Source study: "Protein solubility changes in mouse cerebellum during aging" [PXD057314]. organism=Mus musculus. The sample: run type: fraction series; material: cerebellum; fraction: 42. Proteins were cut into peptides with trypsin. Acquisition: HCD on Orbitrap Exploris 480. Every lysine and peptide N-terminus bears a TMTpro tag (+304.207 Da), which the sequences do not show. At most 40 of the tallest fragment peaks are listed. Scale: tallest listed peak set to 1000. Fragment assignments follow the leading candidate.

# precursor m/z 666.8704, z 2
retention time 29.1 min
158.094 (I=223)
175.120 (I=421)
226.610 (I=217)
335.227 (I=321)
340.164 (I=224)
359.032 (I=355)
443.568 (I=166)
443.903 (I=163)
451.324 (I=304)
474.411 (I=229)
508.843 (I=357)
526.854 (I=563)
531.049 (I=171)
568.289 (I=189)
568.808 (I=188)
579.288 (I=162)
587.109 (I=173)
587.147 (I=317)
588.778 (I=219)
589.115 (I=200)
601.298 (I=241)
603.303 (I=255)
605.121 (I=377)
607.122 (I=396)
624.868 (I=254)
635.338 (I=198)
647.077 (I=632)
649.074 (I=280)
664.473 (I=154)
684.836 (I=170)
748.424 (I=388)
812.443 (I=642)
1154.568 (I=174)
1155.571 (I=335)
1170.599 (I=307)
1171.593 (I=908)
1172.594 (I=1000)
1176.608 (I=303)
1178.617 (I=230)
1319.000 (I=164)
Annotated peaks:
y1-NH3	158.094
y1	175.120
y5-NH3	568.289
b3	635.338
b4	748.424
y7	812.443
Match: TDNLPNQAR
How sure: high, 99%
PTMs: only the fixed ones
Precursor error: +10.8 ppm
Share of listed intensity explained: 16%
Backbone bonds with an ion: 4 of 8
Protein match: Polypyrimidine tract-binding protein 3 (Ptbp3, Q8BHD7)
Species: Mus musculus
Measured neutral mass: 1331.726 Da
Residues the ladder does not order: T1-D2, P5-A8